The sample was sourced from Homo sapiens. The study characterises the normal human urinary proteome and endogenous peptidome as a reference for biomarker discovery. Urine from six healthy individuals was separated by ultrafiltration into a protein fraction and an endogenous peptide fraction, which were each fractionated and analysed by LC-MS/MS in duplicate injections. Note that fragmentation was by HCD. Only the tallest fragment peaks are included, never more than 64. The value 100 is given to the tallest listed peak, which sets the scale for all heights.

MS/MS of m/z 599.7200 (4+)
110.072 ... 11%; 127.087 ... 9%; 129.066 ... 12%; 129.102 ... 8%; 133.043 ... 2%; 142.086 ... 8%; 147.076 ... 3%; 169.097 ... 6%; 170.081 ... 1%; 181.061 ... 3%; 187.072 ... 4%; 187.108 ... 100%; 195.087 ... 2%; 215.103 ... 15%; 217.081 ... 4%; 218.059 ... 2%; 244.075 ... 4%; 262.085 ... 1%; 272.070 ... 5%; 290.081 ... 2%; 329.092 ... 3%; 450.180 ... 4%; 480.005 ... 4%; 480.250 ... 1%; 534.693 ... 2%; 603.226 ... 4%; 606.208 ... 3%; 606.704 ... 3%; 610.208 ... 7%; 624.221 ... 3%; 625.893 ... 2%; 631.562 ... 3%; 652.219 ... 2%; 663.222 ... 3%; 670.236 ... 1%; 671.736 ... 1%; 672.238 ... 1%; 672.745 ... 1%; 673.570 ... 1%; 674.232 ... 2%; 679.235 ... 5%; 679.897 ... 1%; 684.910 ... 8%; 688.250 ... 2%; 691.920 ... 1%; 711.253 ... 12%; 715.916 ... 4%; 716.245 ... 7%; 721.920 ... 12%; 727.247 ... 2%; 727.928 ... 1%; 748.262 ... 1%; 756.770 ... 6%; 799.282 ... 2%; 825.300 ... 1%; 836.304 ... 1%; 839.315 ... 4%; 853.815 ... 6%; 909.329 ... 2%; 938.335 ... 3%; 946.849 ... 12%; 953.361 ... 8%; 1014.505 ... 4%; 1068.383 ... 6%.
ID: DVEC(+57.02)GEGHFC(+57.02)HDNQTC(+57.02)C(+57.02)RD, almost certain
Precursor mass error: +1.6 ppm
Intensity explained: 67%
Cleavages seen: 13 of 18
From protein: Progranulin (GRN, P28799)
Residues: 518-536
Residues the ladder does not order: D1-V2, G5-E6, F9-C10, C17-D19
Marked peaks: imm H 110.072 | imm C(cam) 133.043 | GE internal 187.072 | a_2 187.108 | GH internal 195.087 | b_2 215.103 | y_3-NH3^2 217.081 | C(+57.02)G internal 218.059 | TC(+57.02)-H2O internal 244.075 | TC(+57.02) internal 262.085 | EC(+57.02)-H2O internal 272.070 | EC(+57.02) internal 290.081 | y_3 450.180 | y_8^2 534.693 | y_9^2 603.226 | y_4 610.208 | y_15^3 631.562 | b_6-H2O 672.238 | y_10-H2O^2 674.232 | y_16^3 684.910 | y_5 711.253 | y_17^3 727.928 | y_11-NH3^2 748.262 | y_11^2 756.770 | y_12^2 825.300 | y_6 839.315 | y_13^2 853.815 | y_14-H2O^2 909.329 | y_15-NH3^2 938.335 | y_15^2 946.849 | y_7 953.361 | y_8 1068.383